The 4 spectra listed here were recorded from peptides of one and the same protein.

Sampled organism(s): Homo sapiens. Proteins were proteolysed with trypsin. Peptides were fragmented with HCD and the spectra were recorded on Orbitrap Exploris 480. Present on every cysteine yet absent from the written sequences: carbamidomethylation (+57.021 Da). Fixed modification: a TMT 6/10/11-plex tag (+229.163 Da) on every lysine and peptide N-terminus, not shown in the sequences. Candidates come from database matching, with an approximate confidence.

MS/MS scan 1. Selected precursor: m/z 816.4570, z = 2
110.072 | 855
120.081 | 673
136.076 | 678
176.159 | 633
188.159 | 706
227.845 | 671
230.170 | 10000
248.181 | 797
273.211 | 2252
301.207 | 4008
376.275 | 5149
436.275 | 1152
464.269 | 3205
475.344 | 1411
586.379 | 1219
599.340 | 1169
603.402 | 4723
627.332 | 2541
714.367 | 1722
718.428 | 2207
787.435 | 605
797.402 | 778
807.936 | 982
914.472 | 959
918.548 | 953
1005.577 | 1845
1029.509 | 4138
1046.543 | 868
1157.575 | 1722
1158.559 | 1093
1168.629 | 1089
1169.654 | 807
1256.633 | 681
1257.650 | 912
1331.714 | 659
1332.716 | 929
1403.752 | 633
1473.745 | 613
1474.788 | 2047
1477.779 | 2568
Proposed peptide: AYYSTVDQVK (near certain, 99%)
Fragment ions: 230.170 [tag ion]; 376.275 [y1]; 603.402 [y3]; 1029.509 [b7]; 301.207 [b1]; 464.269 [b2]; 627.332 [b3]; 273.211 [a1]; 718.428 [y4]; 1005.577 [y7]; 714.367 [b4]; 1157.575 [b8]; 475.344 [y2]; 586.379 [y3-NH3]; 599.340 [a3]; 436.275 [a2]; 1168.629 [y8]; 807.936 [parent-NH3++]; 914.472 [b6]; 918.548 [y6]; 1332.716 [y9 isotope]; 797.402 [b5-H2O]; 1256.633 [b9]; 136.076 [imm Y]; 1331.714 [y9]

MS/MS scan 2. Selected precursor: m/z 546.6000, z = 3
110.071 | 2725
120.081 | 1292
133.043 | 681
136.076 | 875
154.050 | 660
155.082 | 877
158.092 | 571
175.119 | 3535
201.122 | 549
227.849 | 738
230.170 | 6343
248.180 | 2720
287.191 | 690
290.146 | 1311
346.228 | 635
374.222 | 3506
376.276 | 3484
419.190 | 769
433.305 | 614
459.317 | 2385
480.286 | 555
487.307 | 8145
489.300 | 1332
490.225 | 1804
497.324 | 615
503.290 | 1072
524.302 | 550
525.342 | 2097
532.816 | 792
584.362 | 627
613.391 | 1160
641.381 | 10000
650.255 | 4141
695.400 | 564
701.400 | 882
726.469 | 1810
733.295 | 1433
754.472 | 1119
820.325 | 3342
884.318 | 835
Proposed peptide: GSLPGLSM(ox)CAEDR (near certain, 99%)
Fragment ions: 641.381 [b5]; 487.307 [b3]; 230.170 [tag ion]; 650.255 [y5]; 175.119 [y1]; 374.222 [b2]; 820.325 [y7-CH4SO]; 459.317 [a3]; 726.469 [a6]; 490.225 [y4]; 733.295 [y6-CH4SO]; 290.146 [y2]; 613.391 [a5]; 754.472 [b6]; 155.082 [int(PG)]; 884.318 [y7]; 419.190 [y3]; 287.191 [b1]; 133.043 [imm C(cam)]; 346.228 [a2]; 584.362 [b4]; 158.092 [y1-NH3]; 201.122 [int(SL)]

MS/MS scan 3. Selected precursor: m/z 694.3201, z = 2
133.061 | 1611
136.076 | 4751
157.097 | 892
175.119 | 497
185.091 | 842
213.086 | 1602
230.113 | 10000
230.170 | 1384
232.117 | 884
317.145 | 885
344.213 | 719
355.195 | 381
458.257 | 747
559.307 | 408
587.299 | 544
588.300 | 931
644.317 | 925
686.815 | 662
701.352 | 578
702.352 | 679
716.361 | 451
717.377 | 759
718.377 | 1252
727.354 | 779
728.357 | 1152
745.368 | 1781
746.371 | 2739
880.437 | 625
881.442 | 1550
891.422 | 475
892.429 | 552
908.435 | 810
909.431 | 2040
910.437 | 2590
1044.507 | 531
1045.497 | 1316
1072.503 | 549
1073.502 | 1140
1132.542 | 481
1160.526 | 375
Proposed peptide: NNEGTYYSPN (near certain, 99%)
Fragment ions: 230.113 [y2]; 136.076 [imm Y]; 745.368 [b5]; 133.061 [y1]; 213.086 [y2-NH3]; 230.170 [tag ion]; 644.317 [b4]; 157.097 [int(SP-CO)]; 317.145 [y3]; 185.091 [int(SP)]; 908.435 [b6]; 727.354 [b5-H2O]; 717.377 [a5]; 458.257 [b2]; 344.213 [b1]; 880.437 [a6]; 587.299 [b3]; 559.307 [a3]

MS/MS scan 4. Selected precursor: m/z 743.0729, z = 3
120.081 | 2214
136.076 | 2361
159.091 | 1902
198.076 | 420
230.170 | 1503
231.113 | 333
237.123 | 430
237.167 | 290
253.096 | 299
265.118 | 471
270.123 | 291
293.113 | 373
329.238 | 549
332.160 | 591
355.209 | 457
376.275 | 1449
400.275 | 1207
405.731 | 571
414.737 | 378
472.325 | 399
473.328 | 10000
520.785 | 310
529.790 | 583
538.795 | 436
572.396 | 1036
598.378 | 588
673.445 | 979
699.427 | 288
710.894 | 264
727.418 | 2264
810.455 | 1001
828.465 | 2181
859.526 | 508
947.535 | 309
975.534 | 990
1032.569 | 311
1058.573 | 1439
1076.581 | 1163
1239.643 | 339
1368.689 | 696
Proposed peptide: VAPTETFTYEWTVPK (near certain, 99%)
Fragment ions: 473.328 [y2]; 136.076 [imm Y]; 727.418 [b5]; 120.081 [imm F]; 828.465 [b6]; 159.091 [imm W]; 230.170 [tag ion]; 376.275 [y1]; 1058.573 [b8-H2O]; 400.275 [b2]; 1076.581 [b8]; 572.396 [y3]; 810.455 [b6-H2O]; 975.534 [b7]; 673.445 [y4]; 1368.689 [b10]; 598.378 [b4]; 329.238 [b1]; 859.526 [y5]; 265.118 [int(TY)]; 237.123 [int(TY-CO)]; 293.113 [int(YE)]; 1239.643 [b9]; 947.535 [a7]; 237.167 [y2++]; 699.427 [a5]

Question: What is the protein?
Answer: Ceruloplasmin (CP, P00450).

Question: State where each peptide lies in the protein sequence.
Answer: GSLPGLSMCAEDR (268-280), NNEGTYYSPN (485-494), VAPTETFTYEWTVPK (509-523), AYYSTVDQVK (878-887).

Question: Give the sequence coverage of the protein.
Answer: 5% (48 of 1065 residues).